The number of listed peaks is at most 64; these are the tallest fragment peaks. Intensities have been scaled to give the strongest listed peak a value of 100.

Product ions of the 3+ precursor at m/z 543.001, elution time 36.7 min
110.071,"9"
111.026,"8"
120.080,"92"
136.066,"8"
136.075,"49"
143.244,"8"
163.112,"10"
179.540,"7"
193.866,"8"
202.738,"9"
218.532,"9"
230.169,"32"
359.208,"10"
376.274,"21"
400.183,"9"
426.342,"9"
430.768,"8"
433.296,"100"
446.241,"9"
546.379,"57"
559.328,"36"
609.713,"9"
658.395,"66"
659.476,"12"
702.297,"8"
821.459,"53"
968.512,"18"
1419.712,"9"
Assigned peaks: y1 +K[TMT6plex] = 376.274, y2 +G = 433.296, y3 +I = 546.379, b1 +[TMT6plex]-E = 359.208, b2 +S = 446.241, b3 +L = 559.328, b4 +V = 658.395, b5 +Y = 821.459, b6 +F = 968.512, Imm-F = 120.080, Imm-Y = 136.075, intact tag = 230.169
Proposed peptides:
- [TMT6plex]-ESLVYFLIGK[TMT6plex] [firm, 99%]
PTMs: a TMT 6/10/11-plex tag on the N-terminus and a TMT 6/10/11-plex tag on K10 | Share of listed intensity explained: 80% | Backbone bonds with an ion: 9 of 9 | Precursor neutral mass: 1625.981 Da

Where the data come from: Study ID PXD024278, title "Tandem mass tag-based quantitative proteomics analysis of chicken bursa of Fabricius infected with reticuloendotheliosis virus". The sample analysed here came from Gallus gallus. Bursa ground in liquid nitrogen, TCA/acetone precipitation, SDS lysis, trypsin digestion, TMT labelling and pooling, high-pH reversed-phase fractionation into 6 fractions; nanoLC (EASY-nLC 1000) Q Exactive Plus DDA. The digestion used trypsin. MS/MS on Q Exactive Plus, fragmentation by HCD.